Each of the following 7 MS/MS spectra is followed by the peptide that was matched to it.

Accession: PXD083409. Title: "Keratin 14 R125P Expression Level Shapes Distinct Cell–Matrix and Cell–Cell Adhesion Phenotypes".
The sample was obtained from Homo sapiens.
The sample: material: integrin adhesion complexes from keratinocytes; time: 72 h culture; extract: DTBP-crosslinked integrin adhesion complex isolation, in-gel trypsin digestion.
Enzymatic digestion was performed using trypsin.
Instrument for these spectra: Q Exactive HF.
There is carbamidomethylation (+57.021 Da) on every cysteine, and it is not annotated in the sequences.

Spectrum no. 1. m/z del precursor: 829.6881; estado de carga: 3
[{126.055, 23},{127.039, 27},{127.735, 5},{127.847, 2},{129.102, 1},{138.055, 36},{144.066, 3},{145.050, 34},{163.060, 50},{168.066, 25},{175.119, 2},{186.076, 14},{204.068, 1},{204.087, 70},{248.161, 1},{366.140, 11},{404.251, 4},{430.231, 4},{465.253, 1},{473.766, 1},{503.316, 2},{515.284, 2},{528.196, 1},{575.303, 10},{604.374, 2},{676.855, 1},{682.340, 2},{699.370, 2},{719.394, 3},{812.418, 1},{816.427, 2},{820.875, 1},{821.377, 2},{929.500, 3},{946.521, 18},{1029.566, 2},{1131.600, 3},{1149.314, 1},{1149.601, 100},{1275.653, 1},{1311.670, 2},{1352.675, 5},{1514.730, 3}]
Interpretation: LN[+1540.5285]DTVGVTK, probability 90%
Peak assignments: y2 248.16 | y4 404.25 | y5 503.32 | y6 604.37 | y7 719.39 | b7 699.37 | y1-H2O 129.10 | b7-NH3 682.34 | ox HexNAc fragment 138.06 | ox HexNAc fragment 144.07 | ox HexNAc-2H2O 168.07 | ox HexNAc-H2O 186.08 | ox HexNAc 204.09 | ox HexHexNAc 366.14 | Y0^2 473.77 | ox Hex2HexNAc 528.20 | Y1^2 575.30 | Y0 946.52 | Y1 1149.60 | Y2 1352.68 | Y3 1514.73

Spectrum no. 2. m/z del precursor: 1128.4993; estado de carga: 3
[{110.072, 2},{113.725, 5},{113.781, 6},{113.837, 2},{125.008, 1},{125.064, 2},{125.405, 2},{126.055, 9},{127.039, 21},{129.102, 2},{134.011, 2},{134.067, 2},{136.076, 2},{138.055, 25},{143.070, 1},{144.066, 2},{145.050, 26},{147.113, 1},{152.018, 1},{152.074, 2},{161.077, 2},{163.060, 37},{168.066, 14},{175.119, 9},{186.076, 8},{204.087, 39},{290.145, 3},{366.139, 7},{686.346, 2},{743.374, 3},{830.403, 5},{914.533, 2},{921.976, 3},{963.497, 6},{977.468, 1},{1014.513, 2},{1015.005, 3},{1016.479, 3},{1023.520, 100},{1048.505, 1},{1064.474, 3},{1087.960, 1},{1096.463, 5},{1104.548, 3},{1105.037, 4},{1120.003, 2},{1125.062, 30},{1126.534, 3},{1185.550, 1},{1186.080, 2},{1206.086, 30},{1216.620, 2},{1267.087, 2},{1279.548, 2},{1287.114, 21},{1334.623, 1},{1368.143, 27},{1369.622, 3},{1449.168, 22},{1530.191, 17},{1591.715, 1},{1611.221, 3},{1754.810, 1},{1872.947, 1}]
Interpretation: LRN[+1540.5285]ATASLWSGPGLEDR, probability 90%
Peak assignments: y1 175.12 | y2 290.15 | y6 686.35 | y7 743.37 | y8 830.40 | y9 1016.48 | ox HexNAc fragment 138.06 | ox HexNAc fragment 144.07 | ox HexNAc-2H2O 168.07 | ox HexNAc-H2O 186.08 | ox HexNAc 204.09 | ox HexHexNAc 366.14 | Y0^2 921.98 | Y1^2 1023.52 | Y2^2 1125.06 | Y3^2 1206.09 | Y4^2 1287.11 | Y5^2 1368.14

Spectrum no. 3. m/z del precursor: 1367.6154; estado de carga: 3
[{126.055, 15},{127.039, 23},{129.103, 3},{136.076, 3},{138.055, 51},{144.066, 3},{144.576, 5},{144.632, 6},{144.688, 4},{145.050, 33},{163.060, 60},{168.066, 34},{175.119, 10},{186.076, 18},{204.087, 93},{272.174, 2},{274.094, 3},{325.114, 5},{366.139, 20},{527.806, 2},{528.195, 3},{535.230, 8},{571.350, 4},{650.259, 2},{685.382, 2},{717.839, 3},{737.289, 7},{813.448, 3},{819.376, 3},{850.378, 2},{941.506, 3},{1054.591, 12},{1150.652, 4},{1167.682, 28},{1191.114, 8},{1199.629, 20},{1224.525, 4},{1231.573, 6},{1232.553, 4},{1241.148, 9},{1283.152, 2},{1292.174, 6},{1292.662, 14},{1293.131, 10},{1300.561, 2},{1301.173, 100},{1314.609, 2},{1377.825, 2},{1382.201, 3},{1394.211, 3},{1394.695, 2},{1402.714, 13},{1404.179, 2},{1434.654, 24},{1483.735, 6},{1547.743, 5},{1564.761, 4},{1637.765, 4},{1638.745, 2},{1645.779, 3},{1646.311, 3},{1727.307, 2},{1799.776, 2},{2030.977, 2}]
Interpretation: KIESINQQLLPLGNISDNMDR, glycosylated (about 1703 Da of glycan, composition uncertain), probability 90%
Peak assignments: y1 175.12 | y4 535.23 | y5 650.26 | y6 737.29 | y7 850.38 | y11 1231.57 | b5 571.35 | b6 685.38 | b7 813.45 | b8 941.51 | b9 1054.59 | b9^2 527.81 | b10 1167.68 | b12 1377.83 | b10-NH3 1150.65 | ox HexNAc fragment 138.06 | ox HexNAc fragment 144.07 | ox HexNAc-2H2O 168.07 | ox HexNAc-H2O 186.08 | ox HexNAc 204.09 | ox HexHexNAc 366.14 | ox Hex2HexNAc 528.20 | Y0^2 1199.63 | Y1^2 1301.17 | Y2^2 1402.71 | Y3^2 1483.74 | Y4^2 1564.76 | Y5^2 1645.78

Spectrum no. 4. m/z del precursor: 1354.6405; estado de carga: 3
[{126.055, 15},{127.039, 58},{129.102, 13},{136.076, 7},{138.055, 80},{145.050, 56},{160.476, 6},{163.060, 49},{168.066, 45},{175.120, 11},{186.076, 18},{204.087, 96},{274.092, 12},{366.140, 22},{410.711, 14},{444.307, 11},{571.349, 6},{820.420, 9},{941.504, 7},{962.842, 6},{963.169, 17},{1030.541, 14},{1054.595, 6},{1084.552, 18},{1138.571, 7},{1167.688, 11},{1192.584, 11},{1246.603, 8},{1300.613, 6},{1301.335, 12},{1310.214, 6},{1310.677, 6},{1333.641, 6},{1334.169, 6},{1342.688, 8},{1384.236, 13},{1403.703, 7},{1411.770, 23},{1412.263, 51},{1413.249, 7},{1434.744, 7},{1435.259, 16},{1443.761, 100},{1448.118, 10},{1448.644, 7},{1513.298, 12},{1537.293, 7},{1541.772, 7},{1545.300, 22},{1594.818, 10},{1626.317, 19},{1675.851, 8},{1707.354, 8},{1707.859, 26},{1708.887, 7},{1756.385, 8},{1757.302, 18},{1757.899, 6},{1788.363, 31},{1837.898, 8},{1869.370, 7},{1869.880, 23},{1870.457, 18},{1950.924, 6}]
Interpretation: KIESINQQLLPLGNISDNM[+15.9949]DRIR with an N-glycan of about 1378 Da, composition not settled, probability 90%
Peak assignments: y1 175.12 | y3 444.31 | y6 820.42 | y6^2 410.71 | b5 571.35 | b8 941.50 | b9 1054.60 | b10 1167.69 | ox HexNAc fragment 138.06 | ox HexNAc-2H2O 168.07 | ox HexNAc-H2O 186.08 | ox HexNAc 204.09 | ox HexHexNAc 366.14 | Y1^3 962.84 | Y2^3 1030.54 | Y3^3 1084.55 | Y4^3 1138.57 | Y5^3 1192.58 | Y1^2 1443.76 | Y2^2 1545.30 | Y3^2 1626.32 | Y4^2 1707.35 | Y5^2 1788.36 | Y1^3 isotope 963.17 | Y4^2 isotope 1707.86

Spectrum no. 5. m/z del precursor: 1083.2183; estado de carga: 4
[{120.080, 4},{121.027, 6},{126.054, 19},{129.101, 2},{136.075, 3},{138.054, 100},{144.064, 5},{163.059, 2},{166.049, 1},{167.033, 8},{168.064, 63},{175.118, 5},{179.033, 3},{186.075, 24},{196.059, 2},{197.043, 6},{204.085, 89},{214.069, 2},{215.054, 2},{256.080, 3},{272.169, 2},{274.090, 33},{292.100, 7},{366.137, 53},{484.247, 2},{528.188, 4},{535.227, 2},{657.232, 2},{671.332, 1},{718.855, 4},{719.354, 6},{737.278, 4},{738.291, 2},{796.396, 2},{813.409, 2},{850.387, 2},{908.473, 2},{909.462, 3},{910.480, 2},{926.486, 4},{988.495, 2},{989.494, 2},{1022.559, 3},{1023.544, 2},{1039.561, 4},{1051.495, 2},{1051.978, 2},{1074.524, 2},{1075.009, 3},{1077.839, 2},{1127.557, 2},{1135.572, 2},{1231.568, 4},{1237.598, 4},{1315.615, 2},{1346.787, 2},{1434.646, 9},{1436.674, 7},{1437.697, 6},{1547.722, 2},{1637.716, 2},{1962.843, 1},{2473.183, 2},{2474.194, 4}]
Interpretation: IESINQQLLPLGNISDNMDR with an N-glycan of about 2060 Da, composition not settled, probability 90%
Peak assignments: y1 175.12 | y4 535.23 | y6 737.28 | y7 850.39 | y11 1231.57 | b7 813.41 | b8 926.49 | b9 1039.56 | b7-NH3 796.40 | b8-H2O 908.47 | b8-NH3 909.46 | b9-NH3 1022.56 | ox HexNAc fragment 138.05 | ox HexNAc fragment 144.06 | ox HexNAc-2H2O 168.06 | ox HexNAc-H2O 186.08 | ox HexNAc 204.09 | ox NeuAc-H2O 274.09 | ox NeuAc 292.10 | ox HexHexNAc 366.14 | ox Hex2HexNAc 528.19 | ox HexHexNAcNeuAc 657.23 | Y0^2 1135.57 | Y1 2473.18 | internal-INQQ 484.25 | Y1 isotope 2474.19

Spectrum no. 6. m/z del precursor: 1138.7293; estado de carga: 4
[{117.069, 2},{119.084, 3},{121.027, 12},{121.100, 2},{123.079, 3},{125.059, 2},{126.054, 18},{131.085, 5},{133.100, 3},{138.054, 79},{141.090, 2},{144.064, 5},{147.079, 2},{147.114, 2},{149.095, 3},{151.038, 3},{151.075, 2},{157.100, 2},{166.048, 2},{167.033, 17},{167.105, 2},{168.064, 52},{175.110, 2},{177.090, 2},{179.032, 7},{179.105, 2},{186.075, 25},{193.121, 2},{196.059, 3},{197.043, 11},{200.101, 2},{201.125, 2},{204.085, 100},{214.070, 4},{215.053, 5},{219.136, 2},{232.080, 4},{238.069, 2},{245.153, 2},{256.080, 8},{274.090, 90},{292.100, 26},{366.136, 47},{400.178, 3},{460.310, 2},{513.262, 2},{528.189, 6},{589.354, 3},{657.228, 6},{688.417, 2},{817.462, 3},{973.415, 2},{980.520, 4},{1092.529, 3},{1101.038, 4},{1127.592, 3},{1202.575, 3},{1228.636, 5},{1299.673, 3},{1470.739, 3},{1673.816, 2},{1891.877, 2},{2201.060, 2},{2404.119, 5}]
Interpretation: AQEALSMGNATFYEVESILK, glycosylated (about 2351 Da of glycan, composition uncertain), probability 90%
Peak assignments: y1 147.11 | y4 460.31 | y5 589.35 | y6 688.42 | y7 817.46 | y8 980.52 | y9 1127.59 | y10 1228.64 | y11 1299.67 | y13 1470.74 | b2 200.10 | b4 400.18 | b5 513.26 | ox HexNAc fragment 138.05 | ox HexNAc fragment 144.06 | ox HexNAc-2H2O 168.06 | ox HexNAc-H2O 186.08 | ox HexNAc 204.09 | ox HexHexNAc 366.14 | ox Hex2HexNAc 528.19 | Y0^2 1101.04 | Y1^2 1202.58 | Y0 2201.06 | Y1 2404.12

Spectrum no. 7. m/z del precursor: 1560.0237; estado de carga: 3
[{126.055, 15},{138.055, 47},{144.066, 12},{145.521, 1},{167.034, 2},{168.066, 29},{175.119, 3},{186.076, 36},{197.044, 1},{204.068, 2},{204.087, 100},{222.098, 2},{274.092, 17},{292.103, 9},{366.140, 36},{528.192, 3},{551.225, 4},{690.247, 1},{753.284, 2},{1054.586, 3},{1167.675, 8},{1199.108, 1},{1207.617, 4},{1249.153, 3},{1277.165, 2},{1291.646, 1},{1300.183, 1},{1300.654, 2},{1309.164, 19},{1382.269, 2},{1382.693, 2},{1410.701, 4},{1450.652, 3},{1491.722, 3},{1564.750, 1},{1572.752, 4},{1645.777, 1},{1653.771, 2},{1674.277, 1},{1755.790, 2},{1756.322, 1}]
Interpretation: KIESINQQLLPLGNISDNM[+15.9949]DR plus an N-glycan near 2264 Da; its composition is open, probability 90%
Peak assignments: y1 175.12 | y4 551.23 | y6 753.28 | b9 1054.59 | b10 1167.68 | ox HexNAc fragment 138.06 | ox HexNAc fragment 144.07 | ox HexNAc-2H2O 168.07 | ox HexNAc-H2O 186.08 | ox HexNAc 204.09 | ox HexHexNAc 366.14 | ox Hex2HexNAc 528.19 | Y0^2 1207.62 | Y1^2 1309.16 | Y2^2 1410.70 | Y3^2 1491.72 | Y4^2 1572.75 | Y5^2 1653.77